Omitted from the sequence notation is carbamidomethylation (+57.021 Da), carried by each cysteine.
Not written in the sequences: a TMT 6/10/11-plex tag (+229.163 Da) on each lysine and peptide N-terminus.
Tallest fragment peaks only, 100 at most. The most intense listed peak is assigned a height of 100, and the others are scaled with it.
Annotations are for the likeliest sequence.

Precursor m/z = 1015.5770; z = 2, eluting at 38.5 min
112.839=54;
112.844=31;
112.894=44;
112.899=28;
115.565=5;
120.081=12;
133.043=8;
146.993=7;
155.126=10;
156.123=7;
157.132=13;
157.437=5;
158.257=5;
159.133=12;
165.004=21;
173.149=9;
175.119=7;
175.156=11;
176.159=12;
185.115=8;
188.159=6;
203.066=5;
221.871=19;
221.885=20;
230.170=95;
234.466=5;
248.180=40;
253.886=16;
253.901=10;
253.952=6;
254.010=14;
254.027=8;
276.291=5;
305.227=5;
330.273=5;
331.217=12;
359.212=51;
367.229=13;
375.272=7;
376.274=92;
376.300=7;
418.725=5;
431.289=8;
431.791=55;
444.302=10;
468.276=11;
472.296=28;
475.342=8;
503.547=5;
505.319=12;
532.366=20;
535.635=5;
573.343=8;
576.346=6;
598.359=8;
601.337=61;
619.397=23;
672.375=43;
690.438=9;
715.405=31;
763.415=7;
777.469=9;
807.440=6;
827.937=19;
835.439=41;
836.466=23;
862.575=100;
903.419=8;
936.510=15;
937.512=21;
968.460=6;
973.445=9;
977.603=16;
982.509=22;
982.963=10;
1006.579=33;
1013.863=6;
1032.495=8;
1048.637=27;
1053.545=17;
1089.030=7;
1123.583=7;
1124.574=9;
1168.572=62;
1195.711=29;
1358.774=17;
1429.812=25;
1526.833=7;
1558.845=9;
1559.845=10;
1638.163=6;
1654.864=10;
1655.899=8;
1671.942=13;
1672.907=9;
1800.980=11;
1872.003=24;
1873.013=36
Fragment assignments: 862.575 y3; 230.170 cleaved tag; 376.274 y1; 1168.572 b8; 601.337 b3; 359.212 b1; 672.375 b4; 835.439 b5; 1006.579 p-H2O++; 715.405 y8++; 1195.711 y6; 472.296 b2; 1048.637 y5; 1429.812 y8; 836.466 y10++; 982.509 b6; 827.937 b10++; 1358.774 y7; 1053.545 b7; 977.603 y4; 1671.942 y10; 331.217 a1; 120.081 imm. F; 505.319 y2; 444.302 a2; 1654.864 b10; 1559.845 y9 M+1; 1558.845 y9; 598.359 y6++; 573.343 a3; 763.415 b9++; 807.440 a5
Candidate: ELEAYFADKEK (prob. 99%)
Mods: only the fixed ones
Molecular formula: C85[13C]12H151N16[15N]3O27
Precursor mass error: +2.7 ppm
Intensity explained: 53%
Bonds covered: 10 of 10
Protein match: Adhesin (DQK91_06585, A0A6P1ZI98)
Protein positions: 11-21
Protein's organism: Oceanidesulfovibrio marinus
Neutral mass: 2029.139 Da
Order not shown by the fragments: none

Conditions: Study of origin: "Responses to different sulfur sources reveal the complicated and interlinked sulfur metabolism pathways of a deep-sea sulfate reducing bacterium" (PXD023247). This sample is of Oceanidesulfovibrio marinus origin. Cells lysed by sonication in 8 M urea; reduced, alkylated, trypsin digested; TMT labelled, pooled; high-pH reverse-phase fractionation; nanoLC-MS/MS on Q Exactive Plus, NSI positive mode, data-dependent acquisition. Sample conditions: run type: fraction series; strain: CS1; material: cells. Digested with trypsin. Spectra from Q Exactive Plus, fragmentation method HCD.